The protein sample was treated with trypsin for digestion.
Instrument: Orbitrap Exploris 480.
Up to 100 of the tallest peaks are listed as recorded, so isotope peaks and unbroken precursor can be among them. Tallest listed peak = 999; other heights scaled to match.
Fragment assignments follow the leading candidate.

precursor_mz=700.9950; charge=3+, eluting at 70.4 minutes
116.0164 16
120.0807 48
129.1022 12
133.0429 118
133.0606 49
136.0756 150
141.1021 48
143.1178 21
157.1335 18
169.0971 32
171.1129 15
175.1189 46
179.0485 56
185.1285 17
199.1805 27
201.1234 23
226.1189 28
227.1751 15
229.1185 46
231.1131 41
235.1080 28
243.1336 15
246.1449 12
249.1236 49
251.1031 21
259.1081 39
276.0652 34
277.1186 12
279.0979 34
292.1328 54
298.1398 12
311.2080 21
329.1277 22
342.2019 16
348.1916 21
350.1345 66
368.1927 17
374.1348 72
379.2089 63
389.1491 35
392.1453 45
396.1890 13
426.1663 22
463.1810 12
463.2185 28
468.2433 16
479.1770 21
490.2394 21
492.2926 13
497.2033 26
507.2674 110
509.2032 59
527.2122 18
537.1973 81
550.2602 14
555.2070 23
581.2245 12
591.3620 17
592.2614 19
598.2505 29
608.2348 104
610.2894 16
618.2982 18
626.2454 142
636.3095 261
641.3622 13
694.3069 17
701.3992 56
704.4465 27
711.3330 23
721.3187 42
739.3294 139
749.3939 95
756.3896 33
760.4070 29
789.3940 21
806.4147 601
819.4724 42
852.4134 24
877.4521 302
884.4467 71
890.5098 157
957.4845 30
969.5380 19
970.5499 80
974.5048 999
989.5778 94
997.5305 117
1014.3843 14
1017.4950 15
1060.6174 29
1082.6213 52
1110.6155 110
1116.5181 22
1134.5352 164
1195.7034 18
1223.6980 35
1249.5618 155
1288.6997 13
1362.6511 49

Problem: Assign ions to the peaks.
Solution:
m/z 175.1189: y1
m/z 379.2089: y3
m/z 507.2674: y4
m/z 636.3095: y5
m/z 749.3939: y6
m/z 806.4147: y7
m/z 877.4521: y8
m/z 974.5048: y9
m/z 1134.5352: y10
m/z 1249.5618: y11
m/z 1362.6511: y12
m/z 277.1186: b2
m/z 392.1453: b3
m/z 555.2070: b4
m/z 626.2454: b5
m/z 739.3294: b6
m/z 852.4134: b7
m/z 490.2394: y4-NH3
m/z 618.2982: y5-H2O
m/z 789.3940: y7-NH3
m/z 957.4845: y9-NH3
m/z 1116.5181: y10-H2O
m/z 259.1081: b2-H2O
m/z 374.1348: b3-H2O
m/z 537.1973: b4-H2O
m/z 608.2348: b5-H2O
m/z 721.3187: b6-H2O
m/z 249.1236: a2
m/z 527.2122: a4
m/z 598.2505: a5
m/z 711.3330: a6
m/z 141.1021: int. PA-CO
m/z 157.1335: int. AI-CO
m/z 169.0971: int. PA
m/z 185.1285: int. AI
m/z 199.1805: int. II-CO
m/z 201.1234: int. ID-CO
m/z 226.1189: int. PAG
m/z 227.1751: int. II
m/z 229.1185: int. ID
m/z 235.1080: int. YA
m/z 243.1336: int. IE
m/z 251.1031: int. DY-CO
m/z 276.0652: int. DC(+57.02)
m/z 279.0979: int. DY
m/z 329.1277: int. C(+57.02)PA
m/z 342.2019: int. IID
m/z 348.1916: int. YAI
m/z 350.1345: int. DYA
m/z 389.1491: int. IDC(+57.02)
m/z 426.1663: int. FDY
m/z 463.2185: int. DYAI
m/z 468.2433: int. PAGIE
m/z 497.2033: int. FDYA
m/z 120.0807: immonium F
m/z 133.0429: immonium C(cam)
m/z 136.0756: immonium Y

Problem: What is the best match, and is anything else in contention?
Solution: EFDYAIIDC(+57.02)PAGIEQGFR
Confidence: almost certain
Another precursor seems to contribute: LGGNAVADIVIFGR/2 at m/z 701.40, with b2 171.1129, y4 492.2926, y5 591.3620, y6 704.4465, y7 819.4724, y8 890.5098, y9 989.5778, y10 1060.6174, y13 1288.6997